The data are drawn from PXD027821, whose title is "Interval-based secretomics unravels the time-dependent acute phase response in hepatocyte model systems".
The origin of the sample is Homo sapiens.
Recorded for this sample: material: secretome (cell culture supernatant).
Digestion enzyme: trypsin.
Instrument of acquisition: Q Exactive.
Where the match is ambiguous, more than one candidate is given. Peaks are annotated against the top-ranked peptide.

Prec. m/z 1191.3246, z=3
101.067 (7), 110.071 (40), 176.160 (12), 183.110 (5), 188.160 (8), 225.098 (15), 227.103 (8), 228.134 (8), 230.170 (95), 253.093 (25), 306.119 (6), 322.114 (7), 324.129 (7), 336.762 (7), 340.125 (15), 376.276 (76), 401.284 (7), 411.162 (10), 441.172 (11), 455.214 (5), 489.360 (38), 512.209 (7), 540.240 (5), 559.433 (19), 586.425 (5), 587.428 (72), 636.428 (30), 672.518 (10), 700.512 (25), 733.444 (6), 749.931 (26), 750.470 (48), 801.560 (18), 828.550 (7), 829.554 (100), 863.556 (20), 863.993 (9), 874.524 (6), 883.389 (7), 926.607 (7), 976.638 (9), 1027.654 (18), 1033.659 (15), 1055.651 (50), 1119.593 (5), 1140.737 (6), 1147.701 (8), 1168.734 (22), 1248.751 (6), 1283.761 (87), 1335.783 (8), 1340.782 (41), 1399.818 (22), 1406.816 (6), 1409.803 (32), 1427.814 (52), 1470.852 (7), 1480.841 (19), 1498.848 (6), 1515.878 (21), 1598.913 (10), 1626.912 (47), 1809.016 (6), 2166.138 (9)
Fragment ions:
110.071	Imm-H
225.098	int(SH)
227.103	int(EP)
228.134	int(QV)
230.170	tag ion
253.093	int(HD)
322.114	int(SHD-H2O)
324.129	int(HDA)
340.125	int(SHD)
376.276	y1
411.162	int(SHDA)
441.172	int(TSHD)
455.214	int(PELD)
489.360	y2
559.433	a1
587.428	b1
636.428	y3
672.518	a2
700.512	b2
733.444	y4-NH3
749.931	b10 2+
750.470	y4
801.560	a3
829.554	b3
863.556	y5
926.607	b4
976.638	y6
1027.654	a5
1033.659	y7
1055.651	b5
1140.737	a6
1147.701	y8
1168.734	b6
1248.751	y9
1283.761	b7
1335.783	y10
1340.782	b8
1399.818	a9
1406.816	y11
1409.803	b9-H2O
1427.814	b9
1470.852	a10
1480.841	b10-H2O
1498.848	b10
1598.913	a11
1626.912	b11
1809.016	b13-H2O
2166.138	b16
Rank 1: (+229.16)-K(+229.16)IEPELDGSAQVTSHDASTNGLINFIK(+229.16) (prob. 99%)
Mods: a TMT 6/10/11-plex tag on the N-terminus, a TMT 6/10/11-plex tag on K1 and a TMT 6/10/11-plex tag on K27; Error: +0.5 ppm; Protein: Glucose-6-phosphate isomerase (GPI, P06744); Residues: 524-550; Organism: Homo sapiens